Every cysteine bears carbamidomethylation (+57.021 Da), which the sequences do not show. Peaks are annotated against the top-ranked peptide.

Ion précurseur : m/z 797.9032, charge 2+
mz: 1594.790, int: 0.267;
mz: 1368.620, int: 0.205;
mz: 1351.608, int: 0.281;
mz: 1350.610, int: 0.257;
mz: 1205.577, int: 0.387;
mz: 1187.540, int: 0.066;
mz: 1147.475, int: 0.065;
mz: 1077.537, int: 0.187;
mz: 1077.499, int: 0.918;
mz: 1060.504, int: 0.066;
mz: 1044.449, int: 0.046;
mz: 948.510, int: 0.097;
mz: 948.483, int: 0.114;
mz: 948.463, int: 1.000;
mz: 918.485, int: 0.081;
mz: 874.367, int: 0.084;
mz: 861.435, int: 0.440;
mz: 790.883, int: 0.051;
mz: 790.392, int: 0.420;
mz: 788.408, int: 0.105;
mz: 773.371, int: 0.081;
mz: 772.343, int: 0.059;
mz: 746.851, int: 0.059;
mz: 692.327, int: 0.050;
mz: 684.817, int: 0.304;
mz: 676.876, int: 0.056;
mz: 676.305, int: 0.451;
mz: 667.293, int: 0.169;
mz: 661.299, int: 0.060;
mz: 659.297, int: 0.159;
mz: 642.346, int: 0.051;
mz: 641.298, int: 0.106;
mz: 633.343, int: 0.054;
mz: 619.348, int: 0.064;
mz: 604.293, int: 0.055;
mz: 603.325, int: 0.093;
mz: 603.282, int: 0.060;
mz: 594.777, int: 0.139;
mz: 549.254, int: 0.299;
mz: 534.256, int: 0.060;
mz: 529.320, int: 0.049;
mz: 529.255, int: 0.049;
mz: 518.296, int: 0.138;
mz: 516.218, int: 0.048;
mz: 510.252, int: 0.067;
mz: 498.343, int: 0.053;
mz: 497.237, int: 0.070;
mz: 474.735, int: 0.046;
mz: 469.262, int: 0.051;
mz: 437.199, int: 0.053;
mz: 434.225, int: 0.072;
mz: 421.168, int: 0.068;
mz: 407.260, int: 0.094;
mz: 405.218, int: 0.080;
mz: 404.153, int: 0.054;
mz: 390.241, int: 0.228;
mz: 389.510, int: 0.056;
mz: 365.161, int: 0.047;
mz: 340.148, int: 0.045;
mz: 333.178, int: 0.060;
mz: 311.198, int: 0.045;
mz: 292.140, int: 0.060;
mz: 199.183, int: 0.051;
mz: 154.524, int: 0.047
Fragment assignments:
333.178	y3 +EGK
434.225	y4 +T
549.254	y5 +D
790.392	y7 +LQ
861.435	y8 +A
948.463	y9 +S
474.735	y9^2+
1077.499	y10 +E
1205.577	y11 +Q
603.282	y11^2+
1368.620	y12 +Y
684.817	y12^2+
390.241	b3 +LLY
518.296	b4 +Q
918.485	b8
659.297	y6-H2O
773.371	y7-NH3
1187.540	y11-H2O
594.777	y11-NH3^2+
1350.610	y12-H2O
1351.608	y12-NH3
676.305	y12-NH3^2+
199.183	a2
1594.790	p
421.168	int. YQE
534.256	int. LYQE
Proposed peptides: {"LLYQESALQDTEGK": "99%"}
Modified residues: none
Formula: C69H111N17O26
Calculated mass: 1593.7886 Da
Explained intensity: 71%
Backbone bonds with an ion: 10 of 13

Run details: Enzymatic digestion was performed using trypsin. The experiment used timsTOF Pro as its mass spectrometer.